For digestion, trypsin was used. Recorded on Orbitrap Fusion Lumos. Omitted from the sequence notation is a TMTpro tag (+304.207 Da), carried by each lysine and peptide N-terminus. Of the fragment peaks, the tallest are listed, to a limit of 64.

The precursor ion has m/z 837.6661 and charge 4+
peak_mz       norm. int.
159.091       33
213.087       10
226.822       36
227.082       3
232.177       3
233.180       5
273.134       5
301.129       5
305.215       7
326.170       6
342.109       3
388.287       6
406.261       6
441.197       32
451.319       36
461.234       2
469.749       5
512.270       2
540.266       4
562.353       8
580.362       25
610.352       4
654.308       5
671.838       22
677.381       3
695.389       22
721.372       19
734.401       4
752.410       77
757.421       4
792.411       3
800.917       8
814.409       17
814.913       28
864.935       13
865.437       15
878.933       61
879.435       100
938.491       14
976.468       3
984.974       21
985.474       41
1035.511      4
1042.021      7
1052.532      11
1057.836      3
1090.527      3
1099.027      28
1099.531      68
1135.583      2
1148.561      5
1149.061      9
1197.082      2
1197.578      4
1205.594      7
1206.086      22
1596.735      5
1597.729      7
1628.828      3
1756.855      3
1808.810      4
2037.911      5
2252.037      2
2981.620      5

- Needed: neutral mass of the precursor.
  3346.635 Da, the result of (m/z minus 1.00728) times 4.

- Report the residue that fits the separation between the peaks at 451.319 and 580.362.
  The step is 129.043; glutamate (E) has residue mass 129.043 and matches it.

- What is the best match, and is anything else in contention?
  #1 TFGFGAGREDVWEPDLDVNWGDEK: 99%

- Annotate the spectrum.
  451.32: y1
580.36: y2
695.39: y3
752.41: y4
938.49: y5
469.75: y5++
1052.53: y6
406.26: b1
610.35: b3
757.42: b4
671.84: b10++
721.37: b11++
814.41: b12++
1756.86: b13
878.93: b13++
984.97: b15++
1099.03: b17++
1148.56: b18++
1205.59: b19++
562.35: y2-H2O
677.38: y3-H2O
734.40: y4-H2O
461.23: y5-NH3++
1035.51: y6-NH3
976.47: b15-NH3++
1197.08: b19-NH3++
213.09: internal PD
273.13: internal NW-CO
301.13: internal NW
326.17: internal PDL
441.20: internal PDLD
540.27: internal PDLDV
654.31: internal PDLDVN
159.09: immonium W
305.22: cleaved tag
814.91: b12++ 13C
879.44: b13++ 13C
985.47: b15++ 13C
1099.53: b17++ 13C
1149.06: b18++ 13C
1197.58: b19-NH3++ 13C

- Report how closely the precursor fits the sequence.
  Referenced to the computed m/z of 837.6671, the error is -1.2 ppm.

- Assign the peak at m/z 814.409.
  At m/z 814.409 the ion is b12++, which denotes the first 12 residues (TFGFGAGREDVW), charge 2+.

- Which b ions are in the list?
  b1, b3, b4, b10, b11, b12, b13, b15, b17, b18 and b19.